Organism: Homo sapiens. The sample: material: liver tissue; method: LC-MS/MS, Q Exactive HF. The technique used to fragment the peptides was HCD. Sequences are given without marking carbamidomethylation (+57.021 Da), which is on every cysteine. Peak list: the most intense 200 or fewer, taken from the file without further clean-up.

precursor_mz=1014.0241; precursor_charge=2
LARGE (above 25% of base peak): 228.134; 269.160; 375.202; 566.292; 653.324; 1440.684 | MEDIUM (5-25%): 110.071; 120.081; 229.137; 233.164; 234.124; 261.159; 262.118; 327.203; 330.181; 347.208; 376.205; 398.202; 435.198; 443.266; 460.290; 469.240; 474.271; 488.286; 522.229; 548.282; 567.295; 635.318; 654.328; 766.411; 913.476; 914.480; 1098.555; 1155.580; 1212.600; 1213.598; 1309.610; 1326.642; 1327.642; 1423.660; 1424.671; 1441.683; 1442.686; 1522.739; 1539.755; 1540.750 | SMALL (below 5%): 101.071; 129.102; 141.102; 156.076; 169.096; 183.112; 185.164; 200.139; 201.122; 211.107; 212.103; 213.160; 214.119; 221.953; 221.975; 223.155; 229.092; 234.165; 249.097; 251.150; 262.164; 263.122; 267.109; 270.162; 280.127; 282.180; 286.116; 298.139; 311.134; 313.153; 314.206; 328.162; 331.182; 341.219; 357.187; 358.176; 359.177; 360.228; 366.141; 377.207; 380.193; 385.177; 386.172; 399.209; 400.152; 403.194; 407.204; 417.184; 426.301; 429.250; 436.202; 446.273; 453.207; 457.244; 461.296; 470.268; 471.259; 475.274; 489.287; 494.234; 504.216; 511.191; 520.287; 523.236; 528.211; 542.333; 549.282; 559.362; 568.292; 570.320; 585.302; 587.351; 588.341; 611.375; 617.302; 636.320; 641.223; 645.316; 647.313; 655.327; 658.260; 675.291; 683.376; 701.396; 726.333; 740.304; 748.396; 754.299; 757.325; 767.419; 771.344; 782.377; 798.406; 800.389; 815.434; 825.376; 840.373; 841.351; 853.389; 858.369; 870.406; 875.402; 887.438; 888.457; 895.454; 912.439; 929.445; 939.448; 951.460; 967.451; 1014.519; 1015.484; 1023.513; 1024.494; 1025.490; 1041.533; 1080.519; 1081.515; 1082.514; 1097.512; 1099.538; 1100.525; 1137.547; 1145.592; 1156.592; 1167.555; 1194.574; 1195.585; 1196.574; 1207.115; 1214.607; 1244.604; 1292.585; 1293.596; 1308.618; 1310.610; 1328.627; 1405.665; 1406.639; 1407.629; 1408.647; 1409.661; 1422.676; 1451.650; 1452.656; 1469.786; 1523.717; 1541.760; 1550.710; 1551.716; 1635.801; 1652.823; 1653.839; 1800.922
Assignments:
mz,ion
269.160,y2 +HI
398.202,y3 +E
469.240,y4 +A
566.292,y5 +P
653.324,y6 +S
766.411,y7 +L
913.476,y8 +F
1041.533,y9 +Q
1098.555,y10 +G
1155.580,y11 +G
1212.600,y12 +G
1326.642,y13 +N
1440.684,y14 +N
1539.755,y15 +V
1652.823,y16 +L
228.134,b2 +IN
375.202,b3 +F
488.286,b4 +L
587.351,b5 +V
701.396,b6 +N
815.434,b7 +N
251.150,y2-H2O
380.193,y3-H2O
548.282,y5-H2O
635.318,y6-H2O
748.396,y7-H2O
1309.610,y13-NH3
1422.676,y14-H2O
1423.660,y14-NH3
1522.739,y15-NH3
1635.801,y16-NH3
211.107,b2-NH3
357.187,b3-H2O
358.176,b3-NH3
471.259,b4-NH3
798.406,b7-NH3
1244.604,b12-NH3
200.139,a2
347.208,a3
460.290,a4
559.362,a5
141.102,internal PA-CO
169.096,internal PA
183.112,internal LS-H2O
185.164,internal LV-CO
201.122,internal LS
213.160,internal LV
214.119,internal VN
229.092,internal NN
233.164,internal FL-CO
234.124,internal NF-CO
249.097,internal EH-H2O
261.159,internal FL
262.118,internal NF
267.109,internal EH
280.127,internal PAE-H2O
286.116,internal NNG
298.139,internal PAE
327.203,internal LVN
328.162,internal VNN
360.228,internal FLV
435.198,internal PAEH
474.271,internal NFLV
101.071,imm(Q)
110.071,imm(H)
120.081,imm(F)
229.137,b2 13C
234.165,internal FL-CO 13C
262.164,internal FL 13C
263.122,internal NF 13C
270.162,y2 13C
359.177,b3-NH3 13C
376.205,b3 13C
377.207,b3 13C2
399.209,y3 13C
436.202,internal PAEH 13C
461.296,a4 13C
475.274,internal NFLV 13C
489.287,b4 13C
549.282,y5-H2O 13C
567.295,y5 13C
636.320,y6-H2O 13C
654.328,y6 13C
655.327,y6 13C2
767.419,y7 13C
914.480,y8 13C
1156.592,y11 13C
1213.598,y12 13C
1214.607,y12 13C2
1310.610,y13-NH3 13C
1327.642,y13 13C
1424.671,y14-NH3 13C
1441.683,y14 13C
1442.686,y14 13C2
1540.750,y15 13C
1541.760,y15 13C2
1653.839,y16 13C
Shortlist:
1) INFLVNNGGGQFLSPAEHI 0.99
Modified residues: none; Molecular formula: C92H139N25O27; Calculated mass: 2026.0272 Da; Mass error: +3.2 ppm; Explained intensity: 83%; Cleavages seen: 16 of 18; Protein: Peroxisomal trans-2-enoyl-CoA reductase (PECR, Q9BY49); Residues: 101-119; Species: Homo sapiens; Order taken from the database: I1-N2, H18-I19